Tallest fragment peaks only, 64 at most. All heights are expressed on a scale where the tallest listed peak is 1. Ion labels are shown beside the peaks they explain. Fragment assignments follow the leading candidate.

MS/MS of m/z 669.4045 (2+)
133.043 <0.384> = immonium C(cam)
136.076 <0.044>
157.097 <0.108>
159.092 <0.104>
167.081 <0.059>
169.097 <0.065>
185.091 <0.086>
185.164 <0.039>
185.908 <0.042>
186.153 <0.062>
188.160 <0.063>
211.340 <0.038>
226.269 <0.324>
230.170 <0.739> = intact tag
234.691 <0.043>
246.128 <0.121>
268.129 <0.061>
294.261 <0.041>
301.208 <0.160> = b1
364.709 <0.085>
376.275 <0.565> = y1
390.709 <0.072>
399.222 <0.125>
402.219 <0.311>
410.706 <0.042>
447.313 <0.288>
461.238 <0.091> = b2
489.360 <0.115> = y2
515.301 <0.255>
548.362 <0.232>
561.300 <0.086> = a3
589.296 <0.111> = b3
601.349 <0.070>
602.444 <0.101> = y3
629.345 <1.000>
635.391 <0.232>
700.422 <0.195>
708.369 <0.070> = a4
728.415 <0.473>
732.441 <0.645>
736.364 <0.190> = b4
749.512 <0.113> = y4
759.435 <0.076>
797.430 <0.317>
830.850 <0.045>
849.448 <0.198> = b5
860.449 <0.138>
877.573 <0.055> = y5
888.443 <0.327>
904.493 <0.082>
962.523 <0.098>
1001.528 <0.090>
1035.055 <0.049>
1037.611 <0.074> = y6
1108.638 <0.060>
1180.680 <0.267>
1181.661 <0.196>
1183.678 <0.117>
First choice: [TMT6plex]-AC[Carbamidomethyl]QFLIK[TMT6plex]
Probability correct: 0.99
Formula: C56[13C]8H106N12[15N]2O14S | Calculated monoisotopic mass: 1336.7943 Da | Precursor mass error: +0.1 ppm | Bonds covered: 6 of 6 | Protein's organism: Homo sapiens | Stretches of unproven order: none

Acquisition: The sample was sourced from Homo sapiens. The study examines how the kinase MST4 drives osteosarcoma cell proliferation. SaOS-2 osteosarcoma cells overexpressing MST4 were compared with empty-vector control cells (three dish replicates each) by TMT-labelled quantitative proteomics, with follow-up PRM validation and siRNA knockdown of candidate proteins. Sample conditions: strain: SaOS-2; material: osteosarcoma cells; tmt mix: MST4 overexpression and empty vector control, three replicates each. Peptides were produced with trypsin as the protease. Acquisition details: instrument Orbitrap Fusion, fragmentation HCD.